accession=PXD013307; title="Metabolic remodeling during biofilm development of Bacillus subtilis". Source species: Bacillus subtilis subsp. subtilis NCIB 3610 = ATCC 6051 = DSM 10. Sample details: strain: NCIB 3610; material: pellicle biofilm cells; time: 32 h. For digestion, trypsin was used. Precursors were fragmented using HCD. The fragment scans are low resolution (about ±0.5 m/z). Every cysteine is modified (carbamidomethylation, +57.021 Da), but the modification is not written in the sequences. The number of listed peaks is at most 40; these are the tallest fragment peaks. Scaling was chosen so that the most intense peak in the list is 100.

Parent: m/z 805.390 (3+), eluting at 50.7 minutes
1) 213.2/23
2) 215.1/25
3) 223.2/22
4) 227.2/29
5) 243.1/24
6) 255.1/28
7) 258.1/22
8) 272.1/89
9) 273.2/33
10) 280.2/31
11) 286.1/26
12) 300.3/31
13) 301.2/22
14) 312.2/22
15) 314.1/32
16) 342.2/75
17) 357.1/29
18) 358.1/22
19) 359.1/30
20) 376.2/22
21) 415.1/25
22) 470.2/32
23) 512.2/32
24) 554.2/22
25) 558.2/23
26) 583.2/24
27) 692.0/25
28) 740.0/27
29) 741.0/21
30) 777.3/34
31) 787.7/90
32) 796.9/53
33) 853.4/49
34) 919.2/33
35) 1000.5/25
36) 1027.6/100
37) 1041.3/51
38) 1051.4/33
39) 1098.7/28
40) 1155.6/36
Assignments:
| m/z | ion |
|---|---|
| 853.4 | y8 |
| 470.2 | y13+++ |
| 796.9 | y15++ |
| 919.2 | y17++ |
| 1000.5 | y18++ |
| 1051.4 | y19++ |
| 314.1 | b3 |
| 415.1 | b4 |
| 286.1 | a3 |
| 1041.3 | y10 or b19++ |
Potential peptides:
* ALETYMILATEHGMNASTFSAR (confidence 90%)
Modifications: none | Chemical formula: C104H164N28O34S2 | Backbone bonds with an ion: 6 of 21 | Source protein: Citrate synthase 1 (citA, P39119) | Protein positions: 167-188 | Protein's organism: Bacillus subtilis